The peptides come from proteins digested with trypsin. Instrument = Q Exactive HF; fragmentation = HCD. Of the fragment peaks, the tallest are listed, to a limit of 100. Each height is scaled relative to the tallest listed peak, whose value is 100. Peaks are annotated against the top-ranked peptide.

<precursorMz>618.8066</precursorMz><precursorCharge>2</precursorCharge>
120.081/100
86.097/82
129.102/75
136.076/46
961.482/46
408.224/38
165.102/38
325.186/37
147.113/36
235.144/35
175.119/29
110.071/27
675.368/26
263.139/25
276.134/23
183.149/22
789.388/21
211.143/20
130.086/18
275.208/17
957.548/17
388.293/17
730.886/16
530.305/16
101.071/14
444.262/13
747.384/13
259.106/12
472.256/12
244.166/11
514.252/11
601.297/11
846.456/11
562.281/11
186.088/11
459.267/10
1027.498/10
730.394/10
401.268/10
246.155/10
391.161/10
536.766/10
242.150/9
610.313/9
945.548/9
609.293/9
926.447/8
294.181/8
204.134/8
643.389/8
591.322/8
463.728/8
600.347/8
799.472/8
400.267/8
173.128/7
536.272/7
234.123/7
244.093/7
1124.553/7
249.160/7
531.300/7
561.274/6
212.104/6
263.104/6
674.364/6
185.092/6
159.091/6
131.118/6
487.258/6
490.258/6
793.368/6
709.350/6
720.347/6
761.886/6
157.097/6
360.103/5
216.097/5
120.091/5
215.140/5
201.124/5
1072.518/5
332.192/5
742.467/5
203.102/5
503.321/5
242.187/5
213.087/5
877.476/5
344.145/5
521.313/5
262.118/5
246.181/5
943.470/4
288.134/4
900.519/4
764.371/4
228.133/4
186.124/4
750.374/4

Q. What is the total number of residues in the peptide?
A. Residue count: 10.

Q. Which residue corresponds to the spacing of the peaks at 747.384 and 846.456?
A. The spacing comes out at 99.072. That corresponds to valine (V), residue mass 99.068.

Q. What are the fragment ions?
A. 147.113 is y_1, 275.208 is y_2, 388.293 is y_3, 503.321 is y_4, 747.384 is y_6, 846.456 is y_7, 961.482 is y_8, 276.134 is b_2, 391.161 is b_3, 129.102 is y_1-H2O, 130.086 is y_1-NH3, 943.470 is y_8-H2O, 1072.518 is y_9-NH3, 536.272 is y_9-H2O++, 536.766 is y_9-NH3++, 259.106 is b_2-NH3, 344.145 is DVE internal, 360.103 is EDD internal, 86.097 is imm L/I, 101.071 is imm Q, 120.081 is imm F

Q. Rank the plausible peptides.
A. FQDVEDDIKK
Confidence: 0.99

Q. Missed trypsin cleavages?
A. 1, namely after K9.

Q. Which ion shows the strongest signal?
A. Assignment for m/z 120.081: imm F, i.e. the immonium ion of phenylalanine.